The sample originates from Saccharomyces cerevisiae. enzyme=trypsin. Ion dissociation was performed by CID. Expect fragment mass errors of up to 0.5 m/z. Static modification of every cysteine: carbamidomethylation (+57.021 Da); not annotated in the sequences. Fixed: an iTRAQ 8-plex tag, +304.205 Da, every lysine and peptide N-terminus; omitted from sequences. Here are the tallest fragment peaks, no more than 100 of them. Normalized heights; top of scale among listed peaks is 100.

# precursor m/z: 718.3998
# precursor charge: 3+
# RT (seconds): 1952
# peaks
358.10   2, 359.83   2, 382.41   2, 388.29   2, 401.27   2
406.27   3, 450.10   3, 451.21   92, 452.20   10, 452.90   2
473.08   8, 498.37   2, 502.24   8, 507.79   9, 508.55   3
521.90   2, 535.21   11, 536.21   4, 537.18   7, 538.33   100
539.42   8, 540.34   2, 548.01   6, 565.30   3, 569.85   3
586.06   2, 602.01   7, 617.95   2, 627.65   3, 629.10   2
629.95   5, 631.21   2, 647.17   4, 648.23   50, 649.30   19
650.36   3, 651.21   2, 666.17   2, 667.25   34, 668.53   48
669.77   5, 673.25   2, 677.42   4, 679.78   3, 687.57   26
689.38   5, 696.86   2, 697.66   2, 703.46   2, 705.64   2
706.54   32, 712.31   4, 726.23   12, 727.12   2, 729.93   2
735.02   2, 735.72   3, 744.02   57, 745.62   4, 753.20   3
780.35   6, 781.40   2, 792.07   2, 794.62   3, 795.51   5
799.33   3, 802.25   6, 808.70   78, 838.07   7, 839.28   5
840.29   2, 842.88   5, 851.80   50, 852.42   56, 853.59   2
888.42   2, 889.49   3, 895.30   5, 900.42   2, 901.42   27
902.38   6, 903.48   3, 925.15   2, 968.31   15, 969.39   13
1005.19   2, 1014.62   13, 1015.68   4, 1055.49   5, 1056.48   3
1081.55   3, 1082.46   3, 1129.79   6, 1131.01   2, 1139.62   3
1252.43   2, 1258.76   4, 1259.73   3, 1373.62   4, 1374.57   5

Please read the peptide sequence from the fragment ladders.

The 3+ precursor at m/z 718.3998 corresponds to a neutral mass of 2152.178 Da.

y series (read from the C-terminus; start 19.018, water plus a proton):
y1 451.21: +432.19 = K(+304.21)
y2 538.33: +87.12 = S
y3 667.25: +128.92 = E
y4 780.35: +113.10 = L/I
y5 895.30: +114.95 = D
y7 1139.62: +244.32 = a gap consistent with D + E, or F + P, or L/I + M, or M(+15.99) + P
y8 1252.43: +112.81 = L/I
How far from the last y ion to MH+? 900.75 = unidentified residues

b series from the N-terminal end, starting value H+ (1.007):
b1 406.27: +405.26 = T with the terminal +304.21
b2 535.21: +128.94 = E
b3 648.23: +113.02 = L/I
b5 802.25: +154.02 = a gap consistent with G + P
b6 901.42: +99.17 = V
b7 1014.62: +113.20 = L/I
b? 1373.62: +359.00 = unidentified residues

So far the sequence reads TEL<154.02>VL<244.32>DLESK, with masses in place of the unread parts. Each L may be isoleucine.

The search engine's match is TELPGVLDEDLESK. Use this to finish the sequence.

Gap 154.02 -> PG (154.074)
Gap 244.32 -> DE (244.070)
The whole peptide comes to 2152.172 Da, against 2152.178 measured.

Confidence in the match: 0.99
Explained peaks: 406.27 = b1 | 451.21 = y1 | 452.20 = y1 iso1 | 507.79 = b7++ | 535.21 = b2 | 536.21 = b2 iso1 | 538.33 = y2 | 539.42 = y2 iso1 | 648.23 = b3 | 667.25 = y3 | 687.57 = b10++ | 744.02 = b11++ | 780.35 = y4 | 781.40 = y4 iso1 | 802.25 = b5 | 808.70 = b12++ | 852.42 = b13++ | 895.30 = y5 | 901.42 = b6 | 902.38 = b6 iso1 | 1014.62 = b7 | 1015.68 = b7 iso1 | 1139.62 = y7 | 1252.43 = y8 | 1373.62 = b10